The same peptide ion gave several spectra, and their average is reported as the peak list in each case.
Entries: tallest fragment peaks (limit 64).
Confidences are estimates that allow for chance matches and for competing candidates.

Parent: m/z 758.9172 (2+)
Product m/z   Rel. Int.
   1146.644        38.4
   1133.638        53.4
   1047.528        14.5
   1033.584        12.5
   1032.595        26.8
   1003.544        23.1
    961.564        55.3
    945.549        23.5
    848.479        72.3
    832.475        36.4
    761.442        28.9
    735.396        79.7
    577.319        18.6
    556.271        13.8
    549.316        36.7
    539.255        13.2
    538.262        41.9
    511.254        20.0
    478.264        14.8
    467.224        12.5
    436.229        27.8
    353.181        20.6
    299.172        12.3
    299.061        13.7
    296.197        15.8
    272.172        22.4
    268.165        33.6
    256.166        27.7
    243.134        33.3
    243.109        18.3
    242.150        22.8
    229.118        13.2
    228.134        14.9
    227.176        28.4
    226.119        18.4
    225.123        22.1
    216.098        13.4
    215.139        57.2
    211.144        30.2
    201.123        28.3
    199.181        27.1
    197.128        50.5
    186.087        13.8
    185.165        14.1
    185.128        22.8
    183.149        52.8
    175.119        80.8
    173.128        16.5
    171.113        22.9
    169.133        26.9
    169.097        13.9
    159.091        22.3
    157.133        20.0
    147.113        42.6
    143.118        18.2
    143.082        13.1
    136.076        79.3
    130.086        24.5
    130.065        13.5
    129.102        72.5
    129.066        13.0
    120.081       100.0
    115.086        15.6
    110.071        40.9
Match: ELQNALLWINFR (0.99)
Modified residues: none | Monoisotopic mass: 1515.8198 Da | Explained intensity: 40% | Bond coverage: 9 of 11 | Protein match: Protein AmpE (ampE, P0AE14) | Taxon: Escherichia coli | Order not shown by the fragments: E1-L2, N10-F11
Marked peaks: 120.081 [immonium F] | 159.091 [immonium W] | 175.119 [y1] | 215.139 [a2] | 225.123 [b2-H2O] | 243.134 [b2] | 299.172 [internal NAL] | 353.181 [b3-H2O] | 436.229 [y3] | 467.224 [b4-H2O] | 538.262 [b5-H2O] | 549.316 [y4] | 556.271 [b5] | 735.396 [y5] | 848.479 [y6] | 961.564 [y7] | 1032.595 [y8] | 1033.584 [y8 M+1] | 1146.644 [y9]

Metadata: Organism: Escherichia coli. Fragmented by HCD.